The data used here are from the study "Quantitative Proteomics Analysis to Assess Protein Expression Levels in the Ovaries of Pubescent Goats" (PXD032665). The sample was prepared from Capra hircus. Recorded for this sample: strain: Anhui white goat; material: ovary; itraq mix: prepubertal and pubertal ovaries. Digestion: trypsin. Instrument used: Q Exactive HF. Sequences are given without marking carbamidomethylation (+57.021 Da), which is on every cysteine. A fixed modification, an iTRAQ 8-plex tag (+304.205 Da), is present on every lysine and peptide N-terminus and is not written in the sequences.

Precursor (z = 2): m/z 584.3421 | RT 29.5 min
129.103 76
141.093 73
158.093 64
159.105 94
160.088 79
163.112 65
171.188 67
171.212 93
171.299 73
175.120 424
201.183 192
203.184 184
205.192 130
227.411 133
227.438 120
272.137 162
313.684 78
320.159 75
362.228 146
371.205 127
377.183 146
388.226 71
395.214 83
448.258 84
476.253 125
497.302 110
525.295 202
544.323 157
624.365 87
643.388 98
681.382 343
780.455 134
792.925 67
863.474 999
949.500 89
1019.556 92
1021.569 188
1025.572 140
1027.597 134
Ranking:
* GYVGVVNR [99%]
Mods: only the fixed ones; Chemical formula: C45[13C]7H86N15[15N]O14; Calculated mass: 1166.6715 Da; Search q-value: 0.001
Annotation: {"175.120": "y1", "681.382": "b4", "525.295": "b2", "272.137": "y2-NH3", "544.323": "y5", "362.228": "b1", "780.455": "b5", "371.205": "y3-NH3", "497.302": "a2", "643.388": "y6", "624.365": "b3", "395.214": "y7-NH3++", "313.684": "y6-NH3++", "320.159": "int YVG", "388.226": "y3", "158.093": "y1-NH3"}